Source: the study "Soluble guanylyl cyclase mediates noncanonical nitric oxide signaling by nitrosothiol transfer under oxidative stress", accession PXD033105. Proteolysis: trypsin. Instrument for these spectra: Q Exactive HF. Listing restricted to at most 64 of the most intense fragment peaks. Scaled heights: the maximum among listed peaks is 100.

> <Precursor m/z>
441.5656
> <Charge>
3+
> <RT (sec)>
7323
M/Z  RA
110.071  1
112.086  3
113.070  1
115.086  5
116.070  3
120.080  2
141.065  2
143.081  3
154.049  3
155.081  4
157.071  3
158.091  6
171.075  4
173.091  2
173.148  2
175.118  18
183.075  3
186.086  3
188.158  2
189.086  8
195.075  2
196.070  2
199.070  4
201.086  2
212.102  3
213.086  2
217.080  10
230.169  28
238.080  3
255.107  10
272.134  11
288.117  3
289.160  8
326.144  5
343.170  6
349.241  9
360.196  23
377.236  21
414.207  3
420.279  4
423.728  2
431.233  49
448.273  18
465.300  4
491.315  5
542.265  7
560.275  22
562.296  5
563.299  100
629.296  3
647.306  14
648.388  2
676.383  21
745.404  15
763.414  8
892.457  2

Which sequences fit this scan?
[TMT6plex]-FADLSEAANR (almost certain, 99%)

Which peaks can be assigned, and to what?
y1 175.118
y2 289.160
y3 360.196
y4 431.233
y5 560.275
y6 647.306
b1 377.236
b2 448.273
b3 563.299
b4 676.383
b5 763.414
b6 892.457
y1-NH3 158.091
y2-NH3 272.134
y3-NH3 343.170
y4-NH3 414.207
y5-H2O 542.265
y6-H2O 629.296
b5-H2O 745.404
a1 349.241
a2 420.279
a4 648.388
int AA-CO 115.086
int AA 143.081
int EA-CO 173.091
int EA-H2O 183.075
int AN 186.086
int SE-CO 189.086
int SE-H2O 199.070
int EA 201.086
int SE 217.080
int SEA 288.117
Imm-R-NH3 112.086
Imm-F 120.080
whole tag 230.169